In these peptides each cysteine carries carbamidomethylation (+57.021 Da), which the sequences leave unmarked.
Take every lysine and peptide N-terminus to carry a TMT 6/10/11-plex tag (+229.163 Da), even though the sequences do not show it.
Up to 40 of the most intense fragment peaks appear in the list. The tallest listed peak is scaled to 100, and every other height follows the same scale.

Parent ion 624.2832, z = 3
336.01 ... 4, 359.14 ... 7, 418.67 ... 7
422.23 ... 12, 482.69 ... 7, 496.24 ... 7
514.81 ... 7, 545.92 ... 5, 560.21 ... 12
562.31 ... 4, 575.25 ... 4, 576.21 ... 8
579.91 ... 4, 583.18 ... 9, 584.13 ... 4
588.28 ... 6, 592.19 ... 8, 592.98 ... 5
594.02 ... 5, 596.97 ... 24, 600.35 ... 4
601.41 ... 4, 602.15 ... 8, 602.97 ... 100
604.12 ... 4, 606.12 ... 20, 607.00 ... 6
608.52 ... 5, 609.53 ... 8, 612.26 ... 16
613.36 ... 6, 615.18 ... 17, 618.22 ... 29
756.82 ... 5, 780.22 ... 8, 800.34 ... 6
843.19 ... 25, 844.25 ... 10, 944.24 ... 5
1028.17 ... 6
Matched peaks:
m/z 359.14: y3
m/z 496.24: y4
m/z 583.18: y5
m/z 843.19: y7
m/z 422.23: y7^2
m/z 944.24: y8
m/z 780.22: b5
m/z 514.81: b7^2
m/z 756.82: b11^2
m/z 800.34: b12^2
m/z 602.15: b4-18
m/z 592.19: a4
m/z 618.22: prec-18^3
m/z 584.13: y5 iso1
m/z 844.25: y7 iso1
Best hit: DTSSCM(+15.99)TPYSHSPR (confident)
Theoretical neutral mass: 1869.8188 Da | Precursor mass error: +4.8 ppm | Share of listed intensity explained: 34% | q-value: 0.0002 | Species: Homo sapiens | Measured neutral mass: 1869.828 Da | Order not fixed by the main ion series: D1-C5, P8-Y9, P13-R14

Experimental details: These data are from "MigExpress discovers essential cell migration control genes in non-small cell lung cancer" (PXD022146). The sample material stems from Homo sapiens. Recorded for this sample: material: cultured cells (cell lysate); medium: RPMI with 10% FBS. The digesting enzyme was trypsin. How were the spectra acquired? On Orbitrap Fusion Lumos, using CID. Fragment tolerance: 0.5 m/z.